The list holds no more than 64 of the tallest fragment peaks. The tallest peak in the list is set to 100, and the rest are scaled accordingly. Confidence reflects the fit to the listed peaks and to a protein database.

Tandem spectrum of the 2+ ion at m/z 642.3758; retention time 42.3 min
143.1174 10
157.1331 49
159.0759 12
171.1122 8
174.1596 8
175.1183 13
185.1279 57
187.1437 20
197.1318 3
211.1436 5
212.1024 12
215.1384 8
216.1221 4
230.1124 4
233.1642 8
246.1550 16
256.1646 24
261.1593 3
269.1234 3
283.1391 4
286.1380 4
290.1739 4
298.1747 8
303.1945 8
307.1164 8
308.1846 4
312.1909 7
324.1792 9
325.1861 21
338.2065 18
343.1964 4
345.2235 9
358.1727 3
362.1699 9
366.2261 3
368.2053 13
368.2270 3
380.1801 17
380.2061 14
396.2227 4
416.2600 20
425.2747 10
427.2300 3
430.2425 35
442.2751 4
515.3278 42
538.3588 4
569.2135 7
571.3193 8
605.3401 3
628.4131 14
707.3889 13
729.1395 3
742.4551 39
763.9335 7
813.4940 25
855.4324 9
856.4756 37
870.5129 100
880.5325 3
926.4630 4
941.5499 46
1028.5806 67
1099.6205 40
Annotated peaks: int(VA-CO) (143.1174); a2 (157.1331); int(AS) (159.0759); int(VA) (171.1122); y1 (175.1183); b2 (185.1279); int(ASA-H2O) (212.1024); int(ASA) (230.1124); y2 (246.1550); b3 (256.1646); b4-H2O (325.1861); b4 (343.1964); y3 (345.2235); b5-H2O (396.2227); y4 (416.2600); y5 (515.3278); y6 (628.4131); y7 (742.4551); y8 (813.4940); y9 (870.5129); y10 (941.5499); y11 (1028.5806); y12 (1099.6205)
Sequence: ALASAGANIVAVAR
Assignment confidence: confident
Chemical formula: C55H98N18O17
Calculated monoisotopic mass: 1282.7357 Da
Error: +1.0 ppm
Explained intensity: 64%
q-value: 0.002
Measured neutral mass: 1282.737 Da

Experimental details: Sample conditions: organism: Homo sapiens; material: dental calculus. The protease here was trypsin. Instrument: Q Exactive HF, HCD.